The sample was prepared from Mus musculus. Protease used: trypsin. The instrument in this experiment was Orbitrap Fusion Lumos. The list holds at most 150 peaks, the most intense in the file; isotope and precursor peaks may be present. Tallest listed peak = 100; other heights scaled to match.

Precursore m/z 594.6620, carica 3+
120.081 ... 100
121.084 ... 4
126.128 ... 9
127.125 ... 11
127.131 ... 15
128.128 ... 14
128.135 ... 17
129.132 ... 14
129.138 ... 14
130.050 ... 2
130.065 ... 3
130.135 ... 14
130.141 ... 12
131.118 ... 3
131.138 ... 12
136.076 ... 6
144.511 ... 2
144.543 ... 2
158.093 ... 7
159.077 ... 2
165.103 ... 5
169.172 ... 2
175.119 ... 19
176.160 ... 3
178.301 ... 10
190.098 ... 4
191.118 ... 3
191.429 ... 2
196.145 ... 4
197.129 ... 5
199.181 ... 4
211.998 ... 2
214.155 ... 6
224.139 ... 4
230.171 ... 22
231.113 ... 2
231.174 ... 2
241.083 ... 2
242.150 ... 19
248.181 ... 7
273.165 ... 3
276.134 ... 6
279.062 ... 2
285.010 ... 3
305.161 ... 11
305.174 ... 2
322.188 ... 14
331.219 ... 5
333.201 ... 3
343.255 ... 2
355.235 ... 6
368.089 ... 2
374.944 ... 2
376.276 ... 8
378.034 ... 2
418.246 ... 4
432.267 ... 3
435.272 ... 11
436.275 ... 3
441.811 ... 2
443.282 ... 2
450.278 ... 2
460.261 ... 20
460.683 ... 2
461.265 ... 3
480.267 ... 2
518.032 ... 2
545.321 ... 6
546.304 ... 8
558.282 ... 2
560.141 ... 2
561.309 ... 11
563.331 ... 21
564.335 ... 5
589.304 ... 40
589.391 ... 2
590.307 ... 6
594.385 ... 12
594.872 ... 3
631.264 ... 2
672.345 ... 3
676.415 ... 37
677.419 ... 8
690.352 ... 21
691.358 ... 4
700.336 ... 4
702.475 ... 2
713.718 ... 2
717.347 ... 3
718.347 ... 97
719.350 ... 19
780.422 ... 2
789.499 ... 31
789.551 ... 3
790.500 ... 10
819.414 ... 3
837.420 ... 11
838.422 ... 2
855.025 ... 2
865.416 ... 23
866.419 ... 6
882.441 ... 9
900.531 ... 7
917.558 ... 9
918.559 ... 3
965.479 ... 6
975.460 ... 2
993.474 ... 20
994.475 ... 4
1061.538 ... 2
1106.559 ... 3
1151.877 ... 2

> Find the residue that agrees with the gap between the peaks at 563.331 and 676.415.
For a gap of 113.084, the match is leucine or isoleucine (L/I), with residue mass 113.084.

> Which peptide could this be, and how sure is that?
(+229.16)-TEEEFQLLQIFR (0.99)

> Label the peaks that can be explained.
120.081 = Imm-F | 121.084 = Imm-F M+1 | 126.128 = reporter ion | 127.125 = reporter ion | 127.131 = reporter ion | 128.128 = reporter ion | 128.135 = reporter ion | 129.132 = reporter ion | 129.138 = reporter ion | 130.135 = reporter ion | 130.141 = reporter ion | 131.138 = reporter ion | 158.093 = y1-NH3 | 175.119 = y1 | 214.155 = int QL-CO | 230.171 = whole tag | 231.174 = whole tag M+1 | 242.150 = int QL | 276.134 = int FQ | 305.161 = y2-NH3 | 322.188 = y2 | 331.219 = b1 | 355.235 = int QLL | 418.246 = y3-NH3 | 432.267 = a2 | 435.272 = y3 | 436.275 = y3 M+1 | 460.261 = b2 | 461.265 = b2 M+1 | 545.321 = y4-H2O | 546.304 = y4-NH3 | 561.309 = a3 | 563.331 = y4 | 564.335 = y4 M+1 | 589.304 = b3 | 590.307 = b3 M+1 | 676.415 = y5 | 677.419 = y5 M+1 | 690.352 = a4 | 691.358 = a4 M+1 | 700.336 = b4-H2O | 718.347 = b4 | 719.350 = b4 M+1 | 789.499 = y6 | 790.500 = y6 M+1 | 837.420 = a5 | 838.422 = a5 M+1 | 865.416 = b5 | 866.419 = b5 M+1 | 900.531 = y7-NH3 | 917.558 = y7 | 918.559 = y7 M+1 | 965.479 = a6 | 975.460 = b6-H2O | 993.474 = b6 | 994.475 = b6 M+1 | 1106.559 = b7

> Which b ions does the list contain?
b1, b2, b3, b4, b5, b6 and b7.

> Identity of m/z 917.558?
The signal at m/z 917.558 corresponds to y7, namely the last 7 residues (QLLQIFR), charge 1+.

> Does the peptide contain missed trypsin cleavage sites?
No.